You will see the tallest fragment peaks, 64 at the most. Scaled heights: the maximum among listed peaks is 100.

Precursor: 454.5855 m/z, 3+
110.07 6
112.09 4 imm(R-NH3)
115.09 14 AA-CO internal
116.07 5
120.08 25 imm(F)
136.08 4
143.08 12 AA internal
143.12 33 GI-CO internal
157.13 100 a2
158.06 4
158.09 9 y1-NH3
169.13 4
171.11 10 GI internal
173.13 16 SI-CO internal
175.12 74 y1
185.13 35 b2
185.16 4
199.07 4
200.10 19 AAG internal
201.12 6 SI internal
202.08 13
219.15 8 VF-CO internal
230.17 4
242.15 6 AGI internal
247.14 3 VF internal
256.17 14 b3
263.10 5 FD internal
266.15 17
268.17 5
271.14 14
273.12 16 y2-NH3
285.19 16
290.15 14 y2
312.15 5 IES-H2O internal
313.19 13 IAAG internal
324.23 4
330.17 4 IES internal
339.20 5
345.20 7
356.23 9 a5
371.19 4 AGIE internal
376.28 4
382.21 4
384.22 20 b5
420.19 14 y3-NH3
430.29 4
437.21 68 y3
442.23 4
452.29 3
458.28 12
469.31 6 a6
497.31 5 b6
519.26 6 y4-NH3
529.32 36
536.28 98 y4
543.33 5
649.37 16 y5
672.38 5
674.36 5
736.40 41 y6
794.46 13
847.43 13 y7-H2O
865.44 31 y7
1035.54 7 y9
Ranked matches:
1. AIAAGIESIVFDR (very strong, 99%)
Mods: none | Chemical formula: C61H100N16O19 | Mass error: -0.3 ppm | Share of listed intensity explained: 79% | Bonds covered: 11 of 12 | From protein: Large ribosomal subunit protein uL18 (rplR, A0AAD1DW15) | Residues: 82-94 | Measured neutral mass: 1360.735 Da

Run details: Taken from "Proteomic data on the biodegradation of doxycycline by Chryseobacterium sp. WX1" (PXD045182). Sample from Chryseobacterium sp. P567. The protease here was trypsin. The mass spectrometer used was Orbitrap Exploris 480, with HCD as the fragmentation method.